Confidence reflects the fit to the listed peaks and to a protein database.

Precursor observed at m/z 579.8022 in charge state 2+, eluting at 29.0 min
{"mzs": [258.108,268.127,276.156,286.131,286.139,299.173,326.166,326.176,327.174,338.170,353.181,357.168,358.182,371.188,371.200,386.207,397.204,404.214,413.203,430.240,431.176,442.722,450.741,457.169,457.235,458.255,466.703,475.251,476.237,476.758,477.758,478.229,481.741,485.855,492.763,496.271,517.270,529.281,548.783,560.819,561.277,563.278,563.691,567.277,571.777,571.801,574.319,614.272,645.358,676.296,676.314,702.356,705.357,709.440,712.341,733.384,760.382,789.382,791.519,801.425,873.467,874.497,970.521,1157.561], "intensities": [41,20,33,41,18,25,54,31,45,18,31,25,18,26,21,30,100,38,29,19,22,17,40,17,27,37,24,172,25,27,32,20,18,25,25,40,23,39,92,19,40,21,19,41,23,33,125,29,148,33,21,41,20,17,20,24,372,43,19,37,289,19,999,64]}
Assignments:
internal QE	258.11
b3-18	268.13
y2	276.16
b3	286.14
internal VAQ	299.17
y3-18	386.21
y3	404.21
internal SPLD	413.20
y4	475.25
y9-18^2	476.76
y10^2	529.28
b6-18	567.28
y5	574.32
y6	645.36
y7	760.38
y8	873.47
y9	970.52
Hits:
* TSPLDAVAQEK (99%)
Mods: none; Elemental formula: C49H83N13O19; Error: -2.6 ppm; Share of listed intensity explained: 63%; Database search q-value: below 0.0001; Protein: ADP/GDP-polyphosphate phosphotransferase (ppk2, A0A0H3CBT8); Organism: Caulobacter vibrioides; Measured neutral mass: 1157.590 Da; Stretches of unproven order: E10-K11

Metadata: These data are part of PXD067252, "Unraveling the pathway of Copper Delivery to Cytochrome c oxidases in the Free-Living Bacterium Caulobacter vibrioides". Sample from Caulobacter vibrioides NA1000. Sample details: strain: NA1000; material: whole cells. Cleaved with trypsin. Acquisition instrument: timsTOF Pro.